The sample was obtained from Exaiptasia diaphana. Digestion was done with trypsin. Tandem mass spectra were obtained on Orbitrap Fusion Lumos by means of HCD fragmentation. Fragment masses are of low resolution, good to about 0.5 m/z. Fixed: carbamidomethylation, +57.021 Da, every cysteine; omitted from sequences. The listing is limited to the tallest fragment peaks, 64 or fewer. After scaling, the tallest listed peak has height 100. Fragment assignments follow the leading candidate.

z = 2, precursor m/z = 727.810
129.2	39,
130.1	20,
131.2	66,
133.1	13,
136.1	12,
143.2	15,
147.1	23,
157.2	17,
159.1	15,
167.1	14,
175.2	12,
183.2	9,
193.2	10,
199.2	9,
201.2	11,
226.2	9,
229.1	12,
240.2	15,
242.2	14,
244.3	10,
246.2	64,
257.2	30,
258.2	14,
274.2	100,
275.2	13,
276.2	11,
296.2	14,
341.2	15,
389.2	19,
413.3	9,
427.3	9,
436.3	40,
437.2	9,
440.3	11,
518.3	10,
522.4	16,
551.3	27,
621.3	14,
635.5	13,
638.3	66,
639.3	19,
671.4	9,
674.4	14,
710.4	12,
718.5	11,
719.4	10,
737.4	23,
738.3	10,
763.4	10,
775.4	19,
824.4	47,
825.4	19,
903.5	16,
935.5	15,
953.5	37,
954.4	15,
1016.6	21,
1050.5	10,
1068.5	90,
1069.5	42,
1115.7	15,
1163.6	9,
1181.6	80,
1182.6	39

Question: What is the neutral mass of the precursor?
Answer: The expression (m/z − 1.00728) × 2 evaluates to 1453.605 Da.

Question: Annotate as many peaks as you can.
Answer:
129.2 → y1-H2O
147.1 → y1
246.2 → a2
274.2 → b2
276.2 → y2
436.3 → y3
437.2 → y3 isotope
551.3 → y4
621.3 → y5-NH3
638.3 → y5
639.3 → y5 isotope
671.4 → y11^2+
737.4 → y6
738.3 → y6 isotope
824.4 → y7
825.4 → y7 isotope
935.5 → y8-H2O
953.5 → y8
954.4 → y8 isotope
1050.5 → y9-H2O
1068.5 → y9
1069.5 → y9 isotope
1163.6 → y10-H2O
1181.6 → y10
1182.6 → y10 isotope

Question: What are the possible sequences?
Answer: LCIDESVSDCEK
Posterior probability: 99%

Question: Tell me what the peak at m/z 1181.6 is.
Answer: The peak at m/z 1181.6 belongs to y10, i.e. the last 10 residues (IDESVSDCEK), charge 1+.

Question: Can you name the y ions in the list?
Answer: y1, y2, y3, y4, y5, y6, y7, y8, y9, y10 and y11.

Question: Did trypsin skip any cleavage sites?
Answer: None were missed.

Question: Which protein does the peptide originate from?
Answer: ShKT domain-containing protein (A0A913XSI0), residues 81 to 92; number of other genes with the same peptide: 1.